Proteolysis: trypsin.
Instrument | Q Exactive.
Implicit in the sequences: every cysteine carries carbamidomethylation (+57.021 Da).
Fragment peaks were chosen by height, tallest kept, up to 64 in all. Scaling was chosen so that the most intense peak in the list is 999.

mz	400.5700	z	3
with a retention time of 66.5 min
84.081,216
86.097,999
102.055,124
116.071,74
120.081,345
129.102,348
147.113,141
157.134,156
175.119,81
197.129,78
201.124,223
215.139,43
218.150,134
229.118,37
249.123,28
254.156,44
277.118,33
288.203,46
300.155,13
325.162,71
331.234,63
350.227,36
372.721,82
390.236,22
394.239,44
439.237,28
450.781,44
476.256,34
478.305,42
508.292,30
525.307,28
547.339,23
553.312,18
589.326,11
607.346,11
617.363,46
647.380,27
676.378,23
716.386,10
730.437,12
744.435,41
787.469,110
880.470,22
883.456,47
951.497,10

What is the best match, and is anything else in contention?
LADIGLNLKDK
Estimated confidence: 0.99

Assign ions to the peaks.
imm K-NH3 = 84.08 | imm L/I = 86.10 | y1-H2O = 129.10 | y1 = 147.11 | a2 = 157.13 | b3 = 300.16 | y3 = 390.24 | y7²⁺ = 394.24 | y8²⁺ = 450.78 | y9²⁺ = 508.29 | y5 = 617.36 | y7 = 787.47

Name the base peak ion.
Peak at m/z 86.097, assigned imm L/I: the immonium ion of leucine or isoleucine.

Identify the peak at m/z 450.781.
The peak at m/z 450.781 is the ion y8²⁺, which here means the last 8 residues (IGLNLKDK), charge 2+.

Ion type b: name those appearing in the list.
b3.